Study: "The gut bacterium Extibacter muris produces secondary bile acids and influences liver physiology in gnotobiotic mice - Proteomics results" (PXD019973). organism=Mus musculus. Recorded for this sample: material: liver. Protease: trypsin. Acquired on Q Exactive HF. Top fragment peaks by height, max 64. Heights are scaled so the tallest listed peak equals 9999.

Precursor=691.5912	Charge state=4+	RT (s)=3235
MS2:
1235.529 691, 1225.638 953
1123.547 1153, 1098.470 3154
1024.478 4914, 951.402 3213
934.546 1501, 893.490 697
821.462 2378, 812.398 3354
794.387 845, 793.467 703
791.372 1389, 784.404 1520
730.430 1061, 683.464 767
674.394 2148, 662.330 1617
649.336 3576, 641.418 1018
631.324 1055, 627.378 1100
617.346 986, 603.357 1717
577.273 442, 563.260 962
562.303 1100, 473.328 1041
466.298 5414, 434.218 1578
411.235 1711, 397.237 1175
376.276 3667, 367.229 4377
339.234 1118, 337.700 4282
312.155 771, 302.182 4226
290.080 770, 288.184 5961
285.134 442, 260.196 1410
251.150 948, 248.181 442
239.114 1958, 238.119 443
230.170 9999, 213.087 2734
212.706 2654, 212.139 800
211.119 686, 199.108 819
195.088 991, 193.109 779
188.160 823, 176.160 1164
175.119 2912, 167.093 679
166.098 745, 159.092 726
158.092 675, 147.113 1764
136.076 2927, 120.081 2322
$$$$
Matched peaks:
  175.119 y1+
  434.218 y3+
  563.260 y4+
  662.330 y5+
  791.372 y6+
  951.402 y7+
  1098.470 y8+
  1235.529 y9+
  367.229 b1+
  466.298 b2+
  603.357 b3+
  302.182 b3++
  674.394 b4+
  337.700 b4++
  821.462 b5+
  411.235 b5++
  934.546 b6+
  158.092 y1-NH3+
  339.234 a1+
  793.467 a5+
  120.081 imm F
  230.170 cleaved tag
Putative peptide: [+229.1629]-HVHAFIHTPTGTHFC[+57.0215]EVEQMR (near certain)
Formula: C119[13C]4H184N35[15N]O33S2 | Explained intensity: 48% | Cleavages seen: 14 of 20 | Species: Mus musculus | Measured neutral mass: 2762.336 Da | Order not fixed by the main ion series: H7-T12, Q19-M20